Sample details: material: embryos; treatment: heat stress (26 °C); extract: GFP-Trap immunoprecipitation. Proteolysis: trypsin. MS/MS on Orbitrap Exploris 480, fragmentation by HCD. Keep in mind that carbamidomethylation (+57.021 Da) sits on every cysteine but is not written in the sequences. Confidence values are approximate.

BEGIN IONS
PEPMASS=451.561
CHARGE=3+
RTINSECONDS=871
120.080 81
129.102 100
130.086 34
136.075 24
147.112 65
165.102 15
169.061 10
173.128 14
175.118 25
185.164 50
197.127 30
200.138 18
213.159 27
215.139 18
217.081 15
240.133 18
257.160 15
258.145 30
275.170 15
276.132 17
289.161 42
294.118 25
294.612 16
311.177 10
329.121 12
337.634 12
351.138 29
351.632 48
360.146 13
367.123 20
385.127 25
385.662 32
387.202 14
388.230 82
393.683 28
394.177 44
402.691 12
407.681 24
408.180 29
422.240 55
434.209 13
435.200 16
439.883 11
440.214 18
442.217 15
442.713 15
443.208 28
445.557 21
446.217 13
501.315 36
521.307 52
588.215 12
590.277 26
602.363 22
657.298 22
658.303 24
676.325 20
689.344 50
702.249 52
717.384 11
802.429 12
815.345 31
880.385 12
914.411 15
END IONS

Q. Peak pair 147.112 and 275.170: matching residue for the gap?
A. The distance between the peaks is 128.058, which fits the residue mass of glutamine (Q), 128.059.

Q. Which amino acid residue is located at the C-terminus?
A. K, that is, lysine.

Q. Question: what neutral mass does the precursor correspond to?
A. (m/z − 1.00728) × 3 = 1351.661 Da.

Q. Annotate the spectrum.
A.
- imm. F, 120.08
- y1-H2O, 129.10
- y1-NH3, 130.09
- y1, 147.11
- y2-H2O, 257.16
- y2-NH3, 258.15
- y2, 275.17
- b5-H2O(2+), 294.12
- b5-NH3(2+), 294.61
- b6-H2O(2+), 351.14
- b6-NH3(2+), 351.63
- b6(2+), 360.15
- b7-H2O(2+), 407.68
- b7-NH3(2+), 408.18
- y3, 422.24
- precursor-H2O(3+), 445.56
- y4, 521.31
- b5-NH3, 588.22
- b6-NH3, 702.25
- b7-NH3, 815.35
- b8-NH3, 914.41

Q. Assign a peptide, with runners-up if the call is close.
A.
  QSHHDNIVFQK, secure

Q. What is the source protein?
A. Protein tfg-1 (tfg-1, Q9U1W1), residues 143 to 153.